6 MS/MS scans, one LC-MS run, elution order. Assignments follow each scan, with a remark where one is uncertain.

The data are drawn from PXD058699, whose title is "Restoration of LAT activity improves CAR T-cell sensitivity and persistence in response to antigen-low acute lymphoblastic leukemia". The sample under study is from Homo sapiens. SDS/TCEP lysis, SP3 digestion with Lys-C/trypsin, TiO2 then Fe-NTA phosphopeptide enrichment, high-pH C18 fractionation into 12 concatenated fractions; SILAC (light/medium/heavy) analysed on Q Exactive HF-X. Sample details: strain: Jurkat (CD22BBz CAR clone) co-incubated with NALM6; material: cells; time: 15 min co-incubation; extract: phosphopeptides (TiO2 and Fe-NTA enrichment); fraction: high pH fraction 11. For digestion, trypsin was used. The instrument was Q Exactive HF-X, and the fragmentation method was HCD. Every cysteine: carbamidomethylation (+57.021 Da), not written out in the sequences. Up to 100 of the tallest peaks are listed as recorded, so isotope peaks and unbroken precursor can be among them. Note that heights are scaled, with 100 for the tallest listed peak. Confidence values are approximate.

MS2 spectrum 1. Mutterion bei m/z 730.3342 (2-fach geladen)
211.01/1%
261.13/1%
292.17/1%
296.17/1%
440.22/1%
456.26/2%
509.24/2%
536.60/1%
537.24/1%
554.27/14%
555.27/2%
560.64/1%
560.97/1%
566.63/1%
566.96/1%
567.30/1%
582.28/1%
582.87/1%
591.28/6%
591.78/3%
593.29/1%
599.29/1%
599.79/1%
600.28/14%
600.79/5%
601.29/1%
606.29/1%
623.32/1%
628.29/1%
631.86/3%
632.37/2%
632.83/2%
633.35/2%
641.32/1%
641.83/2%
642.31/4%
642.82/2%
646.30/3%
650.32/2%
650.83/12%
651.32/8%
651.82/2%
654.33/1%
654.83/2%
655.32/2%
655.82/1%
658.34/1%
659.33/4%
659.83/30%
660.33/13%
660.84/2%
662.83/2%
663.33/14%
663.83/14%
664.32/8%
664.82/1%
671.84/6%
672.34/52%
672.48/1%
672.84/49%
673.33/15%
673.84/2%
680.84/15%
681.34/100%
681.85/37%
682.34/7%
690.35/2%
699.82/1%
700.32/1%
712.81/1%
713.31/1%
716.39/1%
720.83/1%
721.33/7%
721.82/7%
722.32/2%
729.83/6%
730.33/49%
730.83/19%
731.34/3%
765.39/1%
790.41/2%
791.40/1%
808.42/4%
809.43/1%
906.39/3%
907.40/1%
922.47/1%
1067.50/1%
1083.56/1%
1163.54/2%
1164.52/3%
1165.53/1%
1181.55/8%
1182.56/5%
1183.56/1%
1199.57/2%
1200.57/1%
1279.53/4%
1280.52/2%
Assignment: R[+6.0201]EFDR[+6.0201]HS[+79.9663]GSDR[+6.0201], 0.70 / R[+6.0201]EFDR[+6.0201]HSGS[+79.9663]DR[+6.0201], 0.30
Matched peaks, assuming the first: 296.17 [y2], 440.22 [y4], 906.39 [y7], 292.17 [b2], 554.27 [b4], 716.39 [b5], 1164.52 [b9], 1279.53 [b10], 509.24 [y5-H3PO4], 646.30 [y6-H3PO4], 808.42 [y7-H3PO4], 1199.57 [y10-H3PO4], 600.28 [y10-H3PO4²⁺], 537.24 [b4-NH3], 922.47 [b7-H3PO4], 1181.55 [b10-H3PO4], 591.28 [b10-H3PO4²⁺], 681.34 [prec-H3PO4²⁺], 721.33 [prec-H2O²⁺], 730.33 [prec²⁺], 555.27 [b4+i], 591.78 [b10-H3PO4²⁺+i], 600.79 [y10-H3PO4²⁺+i], 601.29 [y10-H3PO4²⁺+2i], 681.85 [prec-H3PO4²⁺+i], 682.34 [prec-H3PO4²⁺+2i], 730.83 [prec²⁺+i], 731.34 [prec²⁺+2i], 809.43 [y7-H3PO4+i], 907.40 [y7+i], 1165.53 [b9+i], 1182.56 [b10-H3PO4+i], 1183.56 [b10-H3PO4+2i], 1200.57 [y10-H3PO4+i], 1280.52 [b10+i]

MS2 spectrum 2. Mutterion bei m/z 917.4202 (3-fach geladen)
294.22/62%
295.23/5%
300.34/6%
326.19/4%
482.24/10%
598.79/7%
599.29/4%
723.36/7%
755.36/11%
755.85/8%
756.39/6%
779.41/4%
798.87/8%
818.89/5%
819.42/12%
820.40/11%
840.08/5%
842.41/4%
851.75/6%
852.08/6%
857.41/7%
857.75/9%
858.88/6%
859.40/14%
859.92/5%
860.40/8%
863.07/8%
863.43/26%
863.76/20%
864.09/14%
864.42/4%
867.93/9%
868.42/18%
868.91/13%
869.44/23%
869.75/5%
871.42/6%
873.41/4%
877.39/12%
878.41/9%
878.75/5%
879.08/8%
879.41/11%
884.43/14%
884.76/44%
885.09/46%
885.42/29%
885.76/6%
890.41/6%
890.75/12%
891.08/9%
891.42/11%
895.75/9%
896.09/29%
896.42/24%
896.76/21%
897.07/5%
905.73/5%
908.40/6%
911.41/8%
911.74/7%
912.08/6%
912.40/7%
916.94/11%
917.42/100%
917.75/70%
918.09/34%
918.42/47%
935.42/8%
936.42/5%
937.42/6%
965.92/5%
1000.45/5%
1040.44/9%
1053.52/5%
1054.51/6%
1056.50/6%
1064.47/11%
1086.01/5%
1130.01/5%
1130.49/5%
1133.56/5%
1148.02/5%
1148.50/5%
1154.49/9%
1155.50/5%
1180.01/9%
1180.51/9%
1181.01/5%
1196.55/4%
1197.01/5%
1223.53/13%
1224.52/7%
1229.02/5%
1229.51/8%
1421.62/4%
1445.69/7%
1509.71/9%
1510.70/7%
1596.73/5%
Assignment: YR[+6.0201]SS[+79.9663]PTVYNSPTDK[+4.0251]EDYM[+15.9949]TDLR[+6.0201], 0.65 / YR[+6.0201]S[+79.9663]SPTVYNSPTDK[+4.0251]EDYM[+15.9949]TDLR[+6.0201], 0.30
Matched peaks, assuming the first: 294.22 [y2], 820.40 [y6], 935.42 [y7], 1064.47 [y8], 598.79 [y9²⁺], 1509.71 [y12], 755.36 [y12²⁺], 1596.73 [y13], 798.87 [y13²⁺], 937.42 [y15²⁺], 1086.01 [y18²⁺], 326.19 [b2], 877.39 [b7], 1040.44 [b8], 1154.49 [b9], 908.40 [b15²⁺], 965.92 [b16²⁺], 1229.02 [b20²⁺], 756.39 [y6-CH4SO], 871.42 [y7-CH4SO], 723.36 [y12-CH4SO²⁺], 482.24 [b4-H3PO4], 779.41 [b7-H3PO4], 1056.50 [b9-H3PO4], 1223.53 [b10-H2O], 1421.62 [b12-H2O], 1180.01 [b20-H3PO4²⁺], 884.76 [prec-H3PO4³⁺], 911.41 [prec-H2O³⁺], 917.42 [prec³⁺], 295.23 [y2+i], 599.29 [y9²⁺+i], 755.85 [y12²⁺+i], 885.09 [prec-H3PO4³⁺+i], 885.42 [prec-H3PO4³⁺+2i], 885.76 [prec-H3PO4³⁺+3i], 911.74 [prec-H2O³⁺+i], 912.08 [prec-H2O³⁺+2i], 917.75 [prec³⁺+i], 936.42 [y7+i], 1155.50 [b9+i], 1180.51 [b20-H3PO4²⁺+i], 1181.01 [b20-H3PO4²⁺+2i], 1224.52 [b10-H2O+i], 1229.51 [b20²⁺+i]

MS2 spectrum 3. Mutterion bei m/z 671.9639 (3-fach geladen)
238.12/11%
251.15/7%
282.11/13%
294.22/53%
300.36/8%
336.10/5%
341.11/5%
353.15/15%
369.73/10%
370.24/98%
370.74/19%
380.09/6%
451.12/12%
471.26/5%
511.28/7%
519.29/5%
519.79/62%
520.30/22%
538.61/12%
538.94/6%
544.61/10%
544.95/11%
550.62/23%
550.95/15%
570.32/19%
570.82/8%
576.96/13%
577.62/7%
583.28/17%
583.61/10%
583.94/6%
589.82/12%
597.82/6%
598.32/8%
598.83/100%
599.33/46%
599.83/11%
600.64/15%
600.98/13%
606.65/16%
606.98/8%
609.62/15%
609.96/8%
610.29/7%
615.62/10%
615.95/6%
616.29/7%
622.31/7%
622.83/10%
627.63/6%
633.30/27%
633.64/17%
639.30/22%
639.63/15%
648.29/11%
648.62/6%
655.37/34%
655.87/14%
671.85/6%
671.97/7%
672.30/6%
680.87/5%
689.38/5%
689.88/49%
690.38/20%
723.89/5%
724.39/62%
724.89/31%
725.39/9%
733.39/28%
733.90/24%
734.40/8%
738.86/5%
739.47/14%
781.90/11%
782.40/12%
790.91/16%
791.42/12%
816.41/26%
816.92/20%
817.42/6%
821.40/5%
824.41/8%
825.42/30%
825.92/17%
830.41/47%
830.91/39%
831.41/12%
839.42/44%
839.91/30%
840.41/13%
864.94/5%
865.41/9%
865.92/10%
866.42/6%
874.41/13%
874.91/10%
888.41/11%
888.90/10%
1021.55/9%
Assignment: APS[+79.9663]DSS[+79.9663]LGTPSDGR[+6.0201]PELR[+6.0201], 0.98
Formula: C63[13C]12H126N24O36P2; Theoretical neutral mass: 2012.8644 Da; Backbone bonds with an ion: 11 of 17
Matched peaks: 294.22 [y2], 739.47 [y6], 370.24 [y6²⁺], 471.26 [y8²⁺], 519.79 [y9²⁺], 570.32 [y10²⁺], 598.83 [y11²⁺], 655.37 [y12²⁺], 738.86 [y13²⁺], 782.40 [y14²⁺], 648.29 [y17³⁺], 336.10 [b3], 451.12 [b4], 1021.55 [y9-NH3], 511.28 [y9-NH3²⁺], 589.82 [y11-H2O²⁺], 689.88 [y13-H3PO4²⁺], 733.39 [y14-H3PO4²⁺], 790.91 [y15-H3PO4²⁺], 874.41 [y16-H3PO4²⁺], 238.12 [b3-H3PO4], 353.15 [b4-H3PO4], 639.30 [prec-H3PO4³⁺], 671.97 [prec³⁺], 380.09 [int(PS[+79.9663]D)], 370.74 [y6²⁺+i], 570.82 [y10²⁺+i], 599.33 [y11²⁺+i], 599.83 [y11²⁺+2i], 639.63 [prec-H3PO4³⁺+i], 648.62 [y17³⁺+i], 655.87 [y12²⁺+i], 672.30 [prec³⁺+i], 690.38 [y13-H3PO4²⁺+i], 733.90 [y14-H3PO4²⁺+i], 734.40 [y14-H3PO4²⁺+2i], 791.42 [y15-H3PO4²⁺+i], 874.91 [y16-H3PO4²⁺+i]

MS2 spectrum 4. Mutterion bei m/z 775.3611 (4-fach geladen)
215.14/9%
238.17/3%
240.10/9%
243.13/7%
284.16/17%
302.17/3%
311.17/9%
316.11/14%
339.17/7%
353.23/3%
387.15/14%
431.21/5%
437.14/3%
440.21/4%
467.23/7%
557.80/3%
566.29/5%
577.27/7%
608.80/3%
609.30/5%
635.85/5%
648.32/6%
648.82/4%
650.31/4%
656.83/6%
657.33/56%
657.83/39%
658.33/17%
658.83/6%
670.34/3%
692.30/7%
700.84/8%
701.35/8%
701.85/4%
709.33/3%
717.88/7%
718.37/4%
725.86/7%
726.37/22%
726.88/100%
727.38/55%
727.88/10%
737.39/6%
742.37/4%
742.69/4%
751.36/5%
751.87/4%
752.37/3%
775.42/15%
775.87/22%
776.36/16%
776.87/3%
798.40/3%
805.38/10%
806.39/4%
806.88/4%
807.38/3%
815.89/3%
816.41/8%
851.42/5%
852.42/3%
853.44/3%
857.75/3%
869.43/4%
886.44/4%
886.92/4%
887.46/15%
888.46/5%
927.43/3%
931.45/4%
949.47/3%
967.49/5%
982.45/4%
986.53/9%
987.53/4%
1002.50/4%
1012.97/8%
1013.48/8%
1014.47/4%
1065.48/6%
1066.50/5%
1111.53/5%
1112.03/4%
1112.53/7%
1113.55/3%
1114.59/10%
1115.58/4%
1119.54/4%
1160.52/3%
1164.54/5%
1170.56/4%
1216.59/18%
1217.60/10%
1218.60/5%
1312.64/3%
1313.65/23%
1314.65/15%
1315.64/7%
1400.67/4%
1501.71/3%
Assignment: STLESEK[+4.0251]PGS[+79.9663]PEAAETSPPSNIIDHCEK[+4.0251], 0.98
Formula: C125H193[2H]8N34O53PS; Theoretical neutral mass: 3097.4039 Da; Backbone bonds with an ion: 15 of 27
Matched peaks: 440.21 [y3], 577.27 [y4], 692.30 [y5], 805.38 [y6], 1119.54 [y9], 1216.59 [y10], 608.80 [y10²⁺], 1313.65 [y11], 657.33 [y11²⁺], 1400.67 [y12], 700.84 [y12²⁺], 1501.71 [y13], 751.36 [y13²⁺], 815.89 [y14²⁺], 851.42 [y15²⁺], 886.92 [y16²⁺], 1160.52 [y21²⁺], 302.17 [b3], 431.21 [b4], 648.32 [y11-H2O²⁺], 742.37 [y13-H2O²⁺], 1111.53 [y21-H3PO4²⁺], 284.16 [b3-H2O], 1002.50 [b10-H3PO4], 650.31 [b13-H3PO4²⁺], 648.82 [y11-H2O²⁺+i], 657.83 [y11²⁺+i], 658.33 [y11²⁺+2i], 658.83 [y11²⁺+3i], 751.87 [y13²⁺+i], 752.37 [y13²⁺+2i], 806.39 [y6+i], 1112.03 [y21-H3PO4²⁺+i], 1112.53 [y21-H3PO4²⁺+2i], 1217.60 [y10+i], 1218.60 [y10+2i], 1314.65 [y11+i], 1315.64 [y11+2i]

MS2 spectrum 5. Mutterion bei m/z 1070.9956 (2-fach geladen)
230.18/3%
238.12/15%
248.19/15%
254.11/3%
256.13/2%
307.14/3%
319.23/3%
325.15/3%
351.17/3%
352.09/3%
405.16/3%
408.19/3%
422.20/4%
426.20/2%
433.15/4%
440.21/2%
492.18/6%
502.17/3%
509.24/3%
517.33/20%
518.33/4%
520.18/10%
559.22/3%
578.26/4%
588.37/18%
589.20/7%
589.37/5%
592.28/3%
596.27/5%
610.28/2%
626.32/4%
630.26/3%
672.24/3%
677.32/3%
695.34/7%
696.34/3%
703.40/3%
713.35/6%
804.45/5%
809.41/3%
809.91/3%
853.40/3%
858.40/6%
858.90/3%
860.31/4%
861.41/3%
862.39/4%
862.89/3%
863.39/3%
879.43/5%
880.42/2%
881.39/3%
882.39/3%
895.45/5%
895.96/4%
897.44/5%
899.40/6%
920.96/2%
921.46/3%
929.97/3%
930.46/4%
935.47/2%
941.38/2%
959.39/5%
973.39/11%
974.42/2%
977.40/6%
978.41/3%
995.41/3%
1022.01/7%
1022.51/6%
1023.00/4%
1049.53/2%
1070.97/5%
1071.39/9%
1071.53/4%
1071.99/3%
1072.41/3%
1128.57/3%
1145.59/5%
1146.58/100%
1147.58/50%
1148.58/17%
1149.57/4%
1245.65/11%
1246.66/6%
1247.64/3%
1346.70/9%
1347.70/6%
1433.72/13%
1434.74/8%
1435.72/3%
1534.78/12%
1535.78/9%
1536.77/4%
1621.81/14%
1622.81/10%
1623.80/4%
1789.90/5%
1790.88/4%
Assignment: SPS[+79.9663]PASTSTVPNMTDAPTAPK[+4.0251], 0.80 / S[+79.9663]PSPASTSTVPNMTDAPTAPK[+4.0251], 0.20
Matched peaks, assuming the first: 248.19 [y2], 319.23 [y3], 517.33 [y5], 588.37 [y6], 703.40 [y7], 1049.53 [y10], 1146.58 [y11], 1245.65 [y12], 1346.70 [y13], 1433.72 [y14], 1534.78 [y15], 1621.81 [y16], 1789.90 [y18], 895.45 [y18²⁺], 352.09 [b3], 520.18 [b5], 995.41 [b10], 230.18 [y2-H2O], 1128.57 [y11-H2O], 929.97 [y19-H3PO4²⁺], 254.11 [b3-H3PO4], 351.17 [b4-H3PO4], 422.20 [b5-H3PO4], 502.17 [b5-H2O], 509.24 [b6-H3PO4], 589.20 [b6-H2O], 610.28 [b7-H3PO4], 897.44 [b10-H3PO4], 977.40 [b10-H2O], 492.18 [a5], 1022.01 [prec-H3PO4²⁺], 238.12 [int(PAS-H2O)], 256.13 [int(PAS)], 433.15 [int(PS[+79.9663]PA)], 559.22 [int(PNMTD)], 630.26 [int(PNMTDA)], 518.33 [y5+i], 589.37 [y6+i], 895.96 [y18²⁺+i], 930.46 [y19-H3PO4²⁺+i], 978.41 [b10-H2O+i], 1022.51 [prec-H3PO4²⁺+i], 1147.58 [y11+i], 1148.58 [y11+2i], 1149.57 [y11+3i], 1246.66 [y12+i], 1347.70 [y13+i], 1434.74 [y14+i], 1535.78 [y15+i], 1622.81 [y16+i]

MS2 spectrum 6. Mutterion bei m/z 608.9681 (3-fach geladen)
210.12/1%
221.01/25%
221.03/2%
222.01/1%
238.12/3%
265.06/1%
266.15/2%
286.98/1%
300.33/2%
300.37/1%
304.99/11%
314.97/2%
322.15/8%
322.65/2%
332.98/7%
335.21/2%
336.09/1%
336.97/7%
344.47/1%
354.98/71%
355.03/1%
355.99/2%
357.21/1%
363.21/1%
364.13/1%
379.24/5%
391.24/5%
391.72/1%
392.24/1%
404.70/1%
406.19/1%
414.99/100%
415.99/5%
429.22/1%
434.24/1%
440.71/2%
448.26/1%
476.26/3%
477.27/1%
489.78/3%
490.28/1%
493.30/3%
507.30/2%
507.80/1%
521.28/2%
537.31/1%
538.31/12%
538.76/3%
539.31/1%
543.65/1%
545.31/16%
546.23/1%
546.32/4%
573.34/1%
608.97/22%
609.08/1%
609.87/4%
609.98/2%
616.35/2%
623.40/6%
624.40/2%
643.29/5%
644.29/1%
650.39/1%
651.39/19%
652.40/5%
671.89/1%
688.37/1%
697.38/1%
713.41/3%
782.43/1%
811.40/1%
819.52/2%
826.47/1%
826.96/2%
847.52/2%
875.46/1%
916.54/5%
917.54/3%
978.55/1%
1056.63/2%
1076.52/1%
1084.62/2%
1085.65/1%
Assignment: R[+6.0201]IDFIPVS[+79.9663]PAPS[+79.9663]PTR[+6.0201], 0.98
Formula: C63[13C]12H123N21O27P2; Theoretical neutral mass: 1823.8775 Da; Backbone bonds with an ion: 8 of 14
Matched peaks: 379.24 [y3], 546.23 [y4], 643.29 [y5], 322.15 [y5²⁺], 406.19 [y7²⁺], 391.24 [b3], 538.31 [b4], 651.39 [b5], 847.52 [b7], 448.26 [y4-H3PO4], 545.31 [y5-H3PO4], 616.35 [y6-H3PO4], 713.41 [y7-H3PO4], 357.21 [y7-H3PO4²⁺], 440.71 [y8-H3PO4²⁺], 1076.52 [y10-H3PO4], 538.76 [y10-H3PO4²⁺], 521.28 [b4-NH3], 916.54 [b8-H3PO4], 507.30 [b9-H3PO4²⁺], 1084.62 [b10-H3PO4], 623.40 [a5], 819.52 [a7], 608.97 [prec³⁺], 266.15 [int(PAP)], 336.09 [int(S[+79.9663]PA)], 364.13 [int(PVS[+79.9663])], 322.65 [y5²⁺+i], 392.24 [b3+i], 507.80 [b9-H3PO4²⁺+i], 539.31 [b4+i], 546.32 [y5-H3PO4+i], 624.40 [a5+i], 644.29 [y5+i], 652.40 [b5+i], 917.54 [b8-H3PO4+i]